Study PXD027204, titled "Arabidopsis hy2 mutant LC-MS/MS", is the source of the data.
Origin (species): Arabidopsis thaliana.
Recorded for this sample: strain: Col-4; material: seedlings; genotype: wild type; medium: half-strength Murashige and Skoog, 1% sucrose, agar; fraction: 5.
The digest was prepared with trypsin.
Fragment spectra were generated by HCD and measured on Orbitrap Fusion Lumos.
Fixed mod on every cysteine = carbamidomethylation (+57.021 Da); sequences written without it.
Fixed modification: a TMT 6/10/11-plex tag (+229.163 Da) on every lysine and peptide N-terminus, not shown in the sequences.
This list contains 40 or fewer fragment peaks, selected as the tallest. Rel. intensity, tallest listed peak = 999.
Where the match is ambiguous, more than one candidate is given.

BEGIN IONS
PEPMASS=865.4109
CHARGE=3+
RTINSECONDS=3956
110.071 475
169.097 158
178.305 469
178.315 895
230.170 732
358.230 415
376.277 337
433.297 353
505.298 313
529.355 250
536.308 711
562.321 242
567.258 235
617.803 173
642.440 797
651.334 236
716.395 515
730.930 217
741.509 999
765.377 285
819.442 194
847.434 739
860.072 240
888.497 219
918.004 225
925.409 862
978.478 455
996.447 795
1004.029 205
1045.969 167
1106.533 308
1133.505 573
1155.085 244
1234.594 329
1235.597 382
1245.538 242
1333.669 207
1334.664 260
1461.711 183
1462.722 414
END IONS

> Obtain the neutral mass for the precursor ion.
It is 2593.211 Da, since (m/z − 1.00728) × 3 gives that value.

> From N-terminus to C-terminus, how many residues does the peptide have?
Residue count: 18.

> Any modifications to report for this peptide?
No, nothing to report.

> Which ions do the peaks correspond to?
376.277 y1, 536.308 y2, 651.334 y3, 765.377 y4, 925.409 y5, 996.447 y6, 1133.505 y7, 567.258 y7^2, 358.230 b1, 505.298 b2, 562.321 b3, 716.395 b5, 847.434 b6, 978.478 b7, 1106.533 b8, 1234.594 b9, 1333.669 b10, 1461.711 b11, 819.442 a6, 110.071 imm H, 230.170 whole tag, 1235.597 b9 isotope, 1334.664 b10 isotope

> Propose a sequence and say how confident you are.
QFGPGMMQQVQHACNDCK [0.99]